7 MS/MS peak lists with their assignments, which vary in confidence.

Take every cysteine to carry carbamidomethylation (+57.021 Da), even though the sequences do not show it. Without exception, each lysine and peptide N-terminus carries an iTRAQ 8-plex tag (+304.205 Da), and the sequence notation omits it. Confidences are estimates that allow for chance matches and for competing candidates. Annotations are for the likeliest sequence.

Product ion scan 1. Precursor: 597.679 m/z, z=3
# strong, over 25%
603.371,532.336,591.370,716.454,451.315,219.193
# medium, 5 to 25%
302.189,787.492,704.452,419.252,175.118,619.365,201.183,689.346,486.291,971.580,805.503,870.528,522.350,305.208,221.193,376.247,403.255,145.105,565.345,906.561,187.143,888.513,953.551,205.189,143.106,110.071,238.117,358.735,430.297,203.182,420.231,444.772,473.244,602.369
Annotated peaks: 451.315 y1; 522.350 y2; 689.346 y3; 419.252 b1; 532.336 b2; 603.371 b3; 716.454 b4; 787.492 b5; 591.370 y3-H3PO4; 704.452 y4-H3PO4; 805.503 y5-H3PO4; 403.255 y5-H3PO4++; 870.528 b6-H2O; 971.580 b7-H2O; 305.208 tag ion
Likeliest peptide: NLAIATTIS[+79.9663]AK
Estimated confidence: secure
Formula: C62[13C]14H136N19[15N]2O25P
Share of listed intensity explained: 60%
Protein match: Fungal lipase-type domain-containing protein (PHATRDRAFT_47650, B7G4E7)
Precursor neutral mass: 1790.015 Da

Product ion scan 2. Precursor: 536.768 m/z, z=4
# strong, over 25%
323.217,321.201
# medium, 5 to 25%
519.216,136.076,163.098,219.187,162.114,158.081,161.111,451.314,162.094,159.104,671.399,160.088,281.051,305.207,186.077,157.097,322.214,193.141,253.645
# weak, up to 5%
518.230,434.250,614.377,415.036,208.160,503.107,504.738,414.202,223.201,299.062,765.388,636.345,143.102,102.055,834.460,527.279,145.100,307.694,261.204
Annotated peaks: 451.314 y1; 614.377 y2; 307.694 y2++; 671.399 y3; 834.460 y4; 434.250 b1; 636.345 b3; 765.388 b4; 102.055 imm. E; 136.076 imm. Y
Likeliest peptide: ETTENESTNYGYK
Estimated confidence: probable
Formula: C78[13C]14H142N22[15N]2O34
Share of listed intensity explained: 15%
Protein match: Photosystem II protein D1 (psbA, A0T0G9)
Precursor neutral mass: 2143.043 Da

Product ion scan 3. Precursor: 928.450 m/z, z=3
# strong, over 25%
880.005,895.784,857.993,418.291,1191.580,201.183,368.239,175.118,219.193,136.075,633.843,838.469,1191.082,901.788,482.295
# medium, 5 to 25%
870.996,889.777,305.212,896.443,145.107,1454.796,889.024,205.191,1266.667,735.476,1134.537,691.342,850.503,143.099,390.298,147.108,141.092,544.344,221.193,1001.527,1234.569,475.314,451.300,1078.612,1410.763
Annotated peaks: 175.118 y1; 735.476 y3; 368.239 y3++; 850.503 y4; 482.295 y5++; 1078.612 y6; 1266.667 y8; 633.843 y8++; 418.291 b1; 475.314 b2; 1134.537 y17-H3PO4++; 544.344 b3-H3PO4; 838.469 b5-H3PO4; 1001.527 b6-H3PO4; 390.298 a1; 895.784 prec-H3PO4+++; 136.075 imm. Y; 305.212 tag ion
Likeliest peptide: IGS[+79.9663]FFYSSEDSTDIDKQR
Estimated confidence: secure
Formula: C105[13C]14H184N29[15N]2O43P
Share of listed intensity explained: 45%
Protein match: Major facilitator superfamily (MFS) profile domain-containing protein (PTTT1_LOCUS26074, A0A8J9X7F7)
Precursor neutral mass: 2782.328 Da

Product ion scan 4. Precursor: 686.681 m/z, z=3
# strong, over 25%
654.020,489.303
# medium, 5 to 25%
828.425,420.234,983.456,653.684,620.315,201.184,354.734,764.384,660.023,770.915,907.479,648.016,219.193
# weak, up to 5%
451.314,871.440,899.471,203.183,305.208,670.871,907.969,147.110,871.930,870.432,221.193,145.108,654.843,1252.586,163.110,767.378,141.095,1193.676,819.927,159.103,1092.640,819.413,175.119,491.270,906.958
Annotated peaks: 451.314 y1; 354.734 y3++; 420.234 b1; 491.270 b2; 620.315 b3; 767.378 b4; 983.456 b6; 489.303 y6-H3PO4++; 1092.640 y7-H3PO4; 1193.676 y8-H3PO4; 670.871 y9-H3PO4++; 770.915 y11-H3PO4++; 1252.586 b9-H3PO4; 654.020 prec-H3PO4+++; 305.208 tag ion
Likeliest peptide: DAEFTDSLS[+79.9663]TRK
Estimated confidence: favoured
Competing matches: DAEFTDS[+79.9663]LSTRK (outside chance)
Protein match: Fungal lipase-type domain-containing protein (PHATR_43856, B5Y4J7)
Precursor neutral mass: 2057.021 Da

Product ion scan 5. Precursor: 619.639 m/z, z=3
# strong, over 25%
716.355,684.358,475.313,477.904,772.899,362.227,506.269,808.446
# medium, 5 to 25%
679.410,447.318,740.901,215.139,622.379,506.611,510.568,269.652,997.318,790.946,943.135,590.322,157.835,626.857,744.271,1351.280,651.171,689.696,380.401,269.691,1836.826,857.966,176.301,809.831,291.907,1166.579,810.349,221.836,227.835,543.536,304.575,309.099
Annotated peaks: 215.139 y2; 362.227 b1; 475.313 b2; 622.379 b3; 679.410 b4; 808.446 b5-H2O; 590.322 b9-H3PO4++; 716.355 b11-H3PO4++; 772.899 b12-H3PO4++; 447.318 a2
Likeliest peptide: GLFGM[+15.9949]GS[+79.9663]ARHDLVP
Estimated confidence: secure
Formula: C71[13C]7H126N22[15N]O25PS
Share of listed intensity explained: 42%
Protein match: Uncharacterized protein (PHATRDRAFT_48608, B7G7V2)
Precursor neutral mass: 1855.895 Da

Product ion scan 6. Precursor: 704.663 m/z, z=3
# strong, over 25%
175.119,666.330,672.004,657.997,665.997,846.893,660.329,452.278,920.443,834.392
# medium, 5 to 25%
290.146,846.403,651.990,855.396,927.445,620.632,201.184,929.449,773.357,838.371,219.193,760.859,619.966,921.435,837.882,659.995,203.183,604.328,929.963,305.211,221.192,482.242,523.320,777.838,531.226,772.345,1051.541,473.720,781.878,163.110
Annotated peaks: 175.119 y1; 290.146 y2; 531.226 y7++; 452.278 b1; 523.320 b2; 1051.541 b8; 604.328 b9++; 482.242 y7-H3PO4++; 781.878 y14-H3PO4++; 920.443 b14-H3PO4++; 672.004 prec-H3PO4+++; 305.211 tag ion
Likeliest peptide: FAAAAEADRS[+79.9663]YREDR
Estimated confidence: probable
Formula: C79[13C]7H135N27[15N]O32P
Share of listed intensity explained: 35%
Protein match: W2 domain-containing protein (PHATRDRAFT_44383, B7FTX2)
Precursor neutral mass: 2110.967 Da

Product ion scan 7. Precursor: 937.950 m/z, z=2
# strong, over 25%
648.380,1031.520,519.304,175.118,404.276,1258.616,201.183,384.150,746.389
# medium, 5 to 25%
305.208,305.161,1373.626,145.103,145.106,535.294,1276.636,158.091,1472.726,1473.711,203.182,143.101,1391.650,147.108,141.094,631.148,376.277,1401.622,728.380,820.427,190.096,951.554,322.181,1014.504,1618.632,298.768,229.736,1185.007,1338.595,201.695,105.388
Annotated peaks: 175.118 y1; 322.181 y2; 535.294 y5; 648.380 y6; 820.427 y8; 1031.520 y10; 404.276 b1; 519.304 b2; 158.091 y1-NH3; 305.161 y2-NH3; 1258.616 y13-H3PO4; 1373.626 y14-H3PO4; 746.389 b5-H3PO4; 1014.504 b8-H3PO4; 384.150 int PNGD; 305.208 tag ion
Likeliest peptide: VDSGT[+79.9663]PNGDLGGVFR
Estimated confidence: probable
Formula: C70[13C]7H124N22[15N]O29P
Share of listed intensity explained: 66%
Protein match: Uncharacterized protein (PTTT1_LOCUS22896, A0A8J9T5Q8)
Precursor neutral mass: 1873.885 Da

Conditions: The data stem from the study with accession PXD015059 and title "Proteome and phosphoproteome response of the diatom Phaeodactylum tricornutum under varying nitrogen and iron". Sample organism: Phaeodactylum tricornutum. Digested with trypsin. Instrument | LTQ Orbitrap Velos.